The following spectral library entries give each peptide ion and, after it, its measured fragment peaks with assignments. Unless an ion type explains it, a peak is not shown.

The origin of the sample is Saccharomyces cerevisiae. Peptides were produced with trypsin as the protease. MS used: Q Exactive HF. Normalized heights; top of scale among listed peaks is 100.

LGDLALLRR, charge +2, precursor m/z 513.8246
86.097;100 "immonium L/I"
88.039;1 "immonium D"
112.087;5 "immonium R-NH3"
143.118;3 "a2"
157.108;1 "y1-H2O"
157.133;3 "LA-CO internal"
158.092;1 "y1-NH3"
171.112;6 "b2"
175.118;23 "y1"
185.128;3 "LA internal"
199.180;4 "LL-CO internal"
201.123;5 "DL-CO internal"
227.174;1 "LL internal"
229.116;2 "DL internal"
258.144;1 "a3"
286.139;14 "b3"
300.155;2 "DLA internal"
314.716;2 "y5++"
357.175;3 "GDLA internal"
371.259;28 "y6++"
399.224;1 "b4"
427.277;2 "y3-NH3"
428.771;3 "y7++"
444.303;1 "y3"
457.282;3 "y8++"
470.260;2 "b5"
540.361;5 "y4-NH3"
557.387;2 "y4"
611.397;6 "y5-NH3"
628.419;2 "y5"
724.484;2 "y6-NH3"
839.511;2 "y7-NH3"
852.533;2 "b8"
896.530;4 "y8-NH3"
ID confidence: 0.99

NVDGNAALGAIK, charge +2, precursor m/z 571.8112
84.081;12 "immonium K-NH3"
86.097;38 "immonium L/I"
87.055;8 "a1"
88.039;23 "immonium D"
129.102;19 "y1-H2O"
130.086;7 "y1-NH3"
147.113;13 "y1"
171.112;6 "LG internal"
186.123;100 "a2"
187.108;2 "VD-CO internal"
197.091;4 "b2-NH3"
214.118;16 "b2"
215.102;2 "VD internal"
242.150;4 "ALG internal"
242.186;2 "y2-H2O"
243.110;2 "GNA internal"
260.196;7 "y2"
287.098;4 "DGN internal"
312.118;2 "b3-NH3"
313.186;3 "AALG internal"
314.144;1 "GNAA internal"
329.144;2 "b3"
331.233;4 "y3"
358.134;4 "DGNA internal"
388.254;16 "y4"
501.339;10 "y5"
643.412;5 "y7"
757.453;2 "y8"
814.478;7 "y9"
912.480;2 "y10-NH3"
929.504;18 "y10"
ID confidence: 0.99